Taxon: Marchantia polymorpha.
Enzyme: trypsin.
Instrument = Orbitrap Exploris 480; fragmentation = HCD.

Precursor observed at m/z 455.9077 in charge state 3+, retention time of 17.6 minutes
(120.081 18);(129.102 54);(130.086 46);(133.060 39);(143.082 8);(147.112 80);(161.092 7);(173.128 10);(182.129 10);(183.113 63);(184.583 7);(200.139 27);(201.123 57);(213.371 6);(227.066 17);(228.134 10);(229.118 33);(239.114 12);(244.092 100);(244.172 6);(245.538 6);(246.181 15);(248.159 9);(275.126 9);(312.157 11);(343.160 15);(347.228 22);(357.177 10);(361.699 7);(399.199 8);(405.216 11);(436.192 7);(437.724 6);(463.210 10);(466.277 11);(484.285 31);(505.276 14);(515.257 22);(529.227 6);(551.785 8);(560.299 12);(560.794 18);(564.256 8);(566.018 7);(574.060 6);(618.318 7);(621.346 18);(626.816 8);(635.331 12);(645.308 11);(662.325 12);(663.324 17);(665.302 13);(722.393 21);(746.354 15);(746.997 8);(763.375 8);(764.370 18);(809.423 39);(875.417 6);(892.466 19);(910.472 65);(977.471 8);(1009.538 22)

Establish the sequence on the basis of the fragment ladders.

With m/z 455.9077 and charge 3+, the precursor has a neutral mass of 1364.701 Da.

Start at 19.018 (water plus a proton) and follow the y series from the C-terminus:
y1 147.112: +128.094 = K
y2 246.181: +99.069 = V
y3 347.228: +101.047 = T
y4 484.285: +137.057 = H
y5 621.346: +137.061 = H
y6 722.393: +101.047 = T
y7 809.423: +87.030 = S
y8 910.472: +101.049 = T
y9 1009.538: +99.066 = V
Step from the final y ion to the whole peptide (MH+): 356.17 = an unresolved gap

With a proton (1.007) as the starting point, the b ladder from the N-terminus reads:
b2 229.118: +228.111 = a gap that may be D + L/I, or E + V, or M + P (this step gives no order)
b3 357.177: +128.059 = Q

Putting the steps together: (228.111 Da)QVTSTHHTVK. This is not a full sequence.

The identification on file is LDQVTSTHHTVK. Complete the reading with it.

LD weighs 228.111, for the gap of 228.111.
Its calculated mass is 1364.705 Da, and the precursor gives 1364.701.

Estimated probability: 0.99
Peak labels: 129.102: y1-H2O; 130.086: y1-NH3; 147.112: y1; 200.139: QV-CO internal; 201.123: a2; 228.134: QV internal; 229.118: b2; 239.114: TH internal; 244.092: DQ internal; 246.181: y2; 275.126: HH internal; 343.160: DQV internal; 347.228: y3; 357.177: b3; 361.699: y6^2; 405.216: y7^2; 466.277: y4-H2O; 484.285: y4; 505.276: y9^2; 560.299: y10-H2O^2; 560.794: y10-NH3^2; 621.346: y5; 626.816: y11^2; 722.393: y6; 809.423: y7; 892.466: y8-H2O; 910.472: y8; 1009.538: y9